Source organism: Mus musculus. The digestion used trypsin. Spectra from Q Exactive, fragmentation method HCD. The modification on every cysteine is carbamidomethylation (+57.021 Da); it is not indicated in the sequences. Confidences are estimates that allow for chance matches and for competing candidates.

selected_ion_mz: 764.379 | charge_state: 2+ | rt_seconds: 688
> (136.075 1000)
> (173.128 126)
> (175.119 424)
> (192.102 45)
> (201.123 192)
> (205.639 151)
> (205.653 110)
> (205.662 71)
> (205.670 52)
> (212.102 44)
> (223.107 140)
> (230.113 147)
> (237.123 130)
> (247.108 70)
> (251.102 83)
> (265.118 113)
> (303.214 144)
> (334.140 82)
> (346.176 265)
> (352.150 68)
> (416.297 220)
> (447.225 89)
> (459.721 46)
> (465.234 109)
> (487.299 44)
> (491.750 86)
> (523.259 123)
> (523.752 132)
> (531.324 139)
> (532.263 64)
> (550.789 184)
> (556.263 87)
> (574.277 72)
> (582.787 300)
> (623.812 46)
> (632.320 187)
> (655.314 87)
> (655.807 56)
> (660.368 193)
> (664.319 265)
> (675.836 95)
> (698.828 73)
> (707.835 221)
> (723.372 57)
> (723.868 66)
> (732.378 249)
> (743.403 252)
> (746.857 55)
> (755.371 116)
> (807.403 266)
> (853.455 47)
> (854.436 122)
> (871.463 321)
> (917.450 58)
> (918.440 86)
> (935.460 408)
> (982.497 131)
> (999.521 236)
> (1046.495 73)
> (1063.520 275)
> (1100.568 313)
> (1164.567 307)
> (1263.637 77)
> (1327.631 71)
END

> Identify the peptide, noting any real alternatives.
  LSYTQQM(ox)EDLKR (secure)

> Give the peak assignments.
* 136.075 = Imm-Y
* 173.128 = a2
* 175.119 = y1
* 201.123 = b2
* 212.102 = internal TQ-18
* 223.107 = internal SY-28
* 230.113 = internal TQ
* 237.123 = internal YT-28
* 247.108 = internal YT-18
* 251.102 = internal SY
* 265.118 = internal YT
* 303.214 = y2
* 334.140 = internal SYT-18
* 346.176 = b3-18
* 352.150 = internal SYT
* 416.297 = y3
* 447.225 = b4-18
* 459.721 = y7-17^2+
* 465.234 = b4
* 523.259 = y8-18^2+
* 523.752 = y8-17^2+
* 531.324 = y4
* 532.263 = y8^2+
* 550.789 = y9-64^2+
* 574.277 = y9-17^2+
* 582.787 = y9^2+
* 632.320 = y10-64^2+
* 655.314 = y10-18^2+
* 655.807 = y10-17^2+
* 660.368 = y5
* 664.319 = y10^2+
* 675.836 = y11-64^2+
* 698.828 = y11-18^2+
* 707.835 = y11^2+
* 732.378 = precursor-64^2+
* 743.403 = y6-64
* 755.371 = precursor-18^2+
* 807.403 = y6
* 871.463 = y7-64
* 917.450 = y7-18
* 918.440 = y7-17
* 935.460 = y7
* 999.521 = y8-64
* 1046.495 = y8-17
* 1063.520 = y8
* 1100.568 = y9-64
* 1164.567 = y9
* 1263.637 = y10-64
* 1327.631 = y10

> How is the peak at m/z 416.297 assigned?
The ion at m/z 416.297 is y3, corresponding to the last 3 residues (LKR), charge 1+.

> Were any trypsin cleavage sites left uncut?
1 altogether: after K11.

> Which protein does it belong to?
Myosin-6 (Myh6, Q02566), residues 1308 to 1319.